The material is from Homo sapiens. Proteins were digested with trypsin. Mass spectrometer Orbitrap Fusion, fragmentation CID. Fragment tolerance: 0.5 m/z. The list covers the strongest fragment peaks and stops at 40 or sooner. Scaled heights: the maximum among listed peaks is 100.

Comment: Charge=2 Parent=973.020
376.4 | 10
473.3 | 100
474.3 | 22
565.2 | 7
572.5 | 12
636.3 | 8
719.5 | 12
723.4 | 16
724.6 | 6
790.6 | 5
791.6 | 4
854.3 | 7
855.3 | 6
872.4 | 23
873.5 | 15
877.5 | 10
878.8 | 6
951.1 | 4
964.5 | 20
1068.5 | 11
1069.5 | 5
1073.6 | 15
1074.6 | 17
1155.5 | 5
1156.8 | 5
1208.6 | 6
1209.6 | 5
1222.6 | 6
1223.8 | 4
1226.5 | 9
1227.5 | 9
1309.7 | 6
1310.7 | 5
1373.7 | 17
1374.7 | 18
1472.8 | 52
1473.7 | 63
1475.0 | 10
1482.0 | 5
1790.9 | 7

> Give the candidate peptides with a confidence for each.
[TMT6plex]-SFTASC[Methylthio]PVSAFVPK[TMT6plex]
Posterior probability: 0.99
Alternative assignments: nothing close

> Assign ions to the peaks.
473.3 y2, 1472.8 b12, 872.4 b6, 474.3 y2 13C, 1374.7 b11 13C, 1373.7 b11, 723.4 b5, 1073.6 y8, 873.5 b6 13C, 572.5 y3, 719.5 y4, 1068.5 b8, 877.5 y6, 376.4 y1, 1226.5 b10, 636.3 b4, 565.2 b3, 854.3 b6-H2O, 1222.6 y9, 1309.7 y10, 1208.6 b10-H2O, 724.6 b5 13C, 1310.7 y10 13C, 790.6 y5, 1155.5 b9, 1069.5 b8 13C, 1223.8 y9 13C